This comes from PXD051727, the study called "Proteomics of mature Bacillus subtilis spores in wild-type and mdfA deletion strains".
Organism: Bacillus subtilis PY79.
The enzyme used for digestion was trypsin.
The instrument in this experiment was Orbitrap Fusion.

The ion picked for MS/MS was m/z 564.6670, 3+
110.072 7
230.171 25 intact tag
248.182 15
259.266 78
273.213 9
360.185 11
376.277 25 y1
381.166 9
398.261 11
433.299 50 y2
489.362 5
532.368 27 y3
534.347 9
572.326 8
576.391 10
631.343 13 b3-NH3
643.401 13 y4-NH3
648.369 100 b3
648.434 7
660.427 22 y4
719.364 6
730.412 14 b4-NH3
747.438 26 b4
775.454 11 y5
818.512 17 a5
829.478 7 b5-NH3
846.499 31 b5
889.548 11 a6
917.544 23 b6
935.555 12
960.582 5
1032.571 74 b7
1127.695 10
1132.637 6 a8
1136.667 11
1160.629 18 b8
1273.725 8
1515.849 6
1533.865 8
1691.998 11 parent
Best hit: [TMT6plex]-RFDVVAN[Deamidated]QVGK[TMT6plex]
Probability correct: 0.99
Alternatives: none close
Modifications: a TMT 6/10/11-plex tag on the N-terminus, deamidation on N7 and a TMT 6/10/11-plex tag on K11
Error: +1.2 ppm
Explained intensity: 68%
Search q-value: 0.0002
Protein match: L-cystine-binding protein TcyA (tcyA, P42199)
Protein positions: 105-115
Neutral mass: 1690.979 Da